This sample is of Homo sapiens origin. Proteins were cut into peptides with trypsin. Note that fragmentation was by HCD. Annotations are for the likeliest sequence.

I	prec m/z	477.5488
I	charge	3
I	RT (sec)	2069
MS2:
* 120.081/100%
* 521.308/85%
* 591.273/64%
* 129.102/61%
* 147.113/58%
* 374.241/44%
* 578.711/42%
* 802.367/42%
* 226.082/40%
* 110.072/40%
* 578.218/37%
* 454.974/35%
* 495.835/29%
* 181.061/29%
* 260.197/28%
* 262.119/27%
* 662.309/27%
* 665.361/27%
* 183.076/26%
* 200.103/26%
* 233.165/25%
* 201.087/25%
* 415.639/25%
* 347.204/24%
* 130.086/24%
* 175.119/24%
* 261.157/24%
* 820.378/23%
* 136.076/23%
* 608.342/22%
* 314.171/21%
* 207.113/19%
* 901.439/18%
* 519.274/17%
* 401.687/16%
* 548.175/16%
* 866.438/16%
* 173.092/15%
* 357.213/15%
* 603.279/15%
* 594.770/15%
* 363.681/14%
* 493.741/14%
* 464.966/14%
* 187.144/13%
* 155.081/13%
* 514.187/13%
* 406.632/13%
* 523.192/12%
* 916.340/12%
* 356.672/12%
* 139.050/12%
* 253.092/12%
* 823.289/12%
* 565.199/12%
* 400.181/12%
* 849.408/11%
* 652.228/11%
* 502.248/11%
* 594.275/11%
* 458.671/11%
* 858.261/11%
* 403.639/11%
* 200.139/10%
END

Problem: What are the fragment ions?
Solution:
147.113  y1 +K
260.197  y2 +L
374.241  y3 +N
521.308  y4 +F
261.157  y4^2
608.342  y5 +S
665.361  y6 +G
866.438  y8 +SN
502.248  y9^2 +H
603.279  y11^2 +SD
226.082  b2 +(-17.03)-QN
565.199  b5 +SDH
652.228  b6 +S
823.289  b8 +NG
129.102  y1-H2O
130.086  y1-NH3
357.213  y3-NH3
849.408  y8-NH3
493.741  y9-NH3^2
594.275  y11-H2O^2
594.770  y11-NH3^2
548.175  b5-NH3
403.639  b8-NH3^2
253.092  int DH
262.119  int FN
110.072  immonium H
120.081  immonium F

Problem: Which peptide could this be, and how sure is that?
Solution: (-17.03)-QNSDHSNGSFNLK - 99%

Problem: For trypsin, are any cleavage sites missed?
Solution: The peptide contains none.

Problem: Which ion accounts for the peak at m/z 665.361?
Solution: The ion at m/z 665.361 is y6, corresponding to the last 6 residues (GSFNLK), charge 1+.

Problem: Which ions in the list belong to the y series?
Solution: y1, y2, y3, y4, y5, y6, y8, y9 and y11.

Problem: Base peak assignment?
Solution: The peak at m/z 120.081 is the ion immonium F, which here means the immonium ion of phenylalanine.